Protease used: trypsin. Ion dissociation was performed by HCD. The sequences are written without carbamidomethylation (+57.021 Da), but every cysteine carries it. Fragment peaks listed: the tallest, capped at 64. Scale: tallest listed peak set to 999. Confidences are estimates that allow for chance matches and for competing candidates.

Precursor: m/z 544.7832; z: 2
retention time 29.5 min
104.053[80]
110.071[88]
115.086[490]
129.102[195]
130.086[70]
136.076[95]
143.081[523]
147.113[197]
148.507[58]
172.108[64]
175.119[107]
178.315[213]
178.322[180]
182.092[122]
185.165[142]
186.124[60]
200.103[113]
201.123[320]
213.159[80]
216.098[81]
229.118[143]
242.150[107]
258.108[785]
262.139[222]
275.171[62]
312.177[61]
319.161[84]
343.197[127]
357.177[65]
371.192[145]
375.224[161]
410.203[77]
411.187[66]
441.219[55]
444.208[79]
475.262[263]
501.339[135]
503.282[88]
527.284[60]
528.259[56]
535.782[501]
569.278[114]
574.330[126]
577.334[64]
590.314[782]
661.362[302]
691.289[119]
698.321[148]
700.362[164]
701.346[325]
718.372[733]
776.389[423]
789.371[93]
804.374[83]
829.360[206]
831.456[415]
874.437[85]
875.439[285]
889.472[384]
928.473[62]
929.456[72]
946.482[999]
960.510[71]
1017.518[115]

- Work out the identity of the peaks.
  y1 +K: 147.113
y2 +D: 262.139
y3 +L: 375.224
y4 +Q: 503.282
y5 +S: 590.314
y6 +Q: 718.372
y7 +L: 831.456
y8 +D: 946.482
y9 +A: 1017.518
b2 +AA: 143.081
b3 +D: 258.108
b4 +L: 371.192
y1-H2O: 129.102
y1-NH3: 130.086
y6-H2O: 700.362
y6-NH3: 701.346
y8-H2O: 928.473
y8-NH3: 929.456
a2: 115.086
a4: 343.197
prec-H2O²⁺: 535.782
internal DL-CO: 201.123
internal QS: 216.098
internal DL: 229.118
internal LQ: 242.150
internal DLQ: 357.177
internal DLQS: 444.208

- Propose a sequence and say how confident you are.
  AADLQSQLDK, probability 99%

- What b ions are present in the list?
  b2, b3 and b4.

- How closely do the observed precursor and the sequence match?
  Since the calculated m/z is 544.7828, the error works out to +0.8 ppm.